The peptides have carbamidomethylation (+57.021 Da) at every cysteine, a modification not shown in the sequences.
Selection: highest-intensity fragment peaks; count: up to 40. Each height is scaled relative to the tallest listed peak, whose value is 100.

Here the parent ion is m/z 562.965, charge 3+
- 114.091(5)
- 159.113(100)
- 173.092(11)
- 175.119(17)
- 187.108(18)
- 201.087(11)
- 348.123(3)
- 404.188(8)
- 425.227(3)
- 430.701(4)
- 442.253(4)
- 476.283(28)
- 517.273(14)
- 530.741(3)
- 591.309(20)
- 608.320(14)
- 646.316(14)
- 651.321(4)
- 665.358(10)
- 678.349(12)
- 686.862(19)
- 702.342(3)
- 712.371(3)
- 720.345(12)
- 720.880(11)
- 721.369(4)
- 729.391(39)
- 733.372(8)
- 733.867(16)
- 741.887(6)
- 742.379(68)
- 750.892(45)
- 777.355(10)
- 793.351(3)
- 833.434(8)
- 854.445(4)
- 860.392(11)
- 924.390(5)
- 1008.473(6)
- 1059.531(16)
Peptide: SVQ[Deamidated]RRPELEDSTLR
Certainty: 60%
Could also be: SVQR[Deamidated]RPELEDSTLR (35%)
Localization is not certain.
From protein: Plectin (PLEC, Q15149) | Protein positions: 647-660 | Organism: Homo sapiens
Peak assignments (top candidate): 159.113 = a(2) | 175.119 = y(1) | 187.108 = b(2) | 442.253 = internal Q[Deamidated]RR | 476.283 = y(4) | 591.309 = y(5) | 608.320 = y(10)++ | 702.342 = y(6)-H2O | 720.345 = y(6) | 741.887 = y(12)-H2O++ | 742.379 = y(12)-NH3++ | 750.892 = y(12)++ | 833.434 = y(7) | 854.445 = b(7) | 1059.531 = y(9)

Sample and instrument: Taxon: Homo sapiens. MS/MS fragmentation: HCD.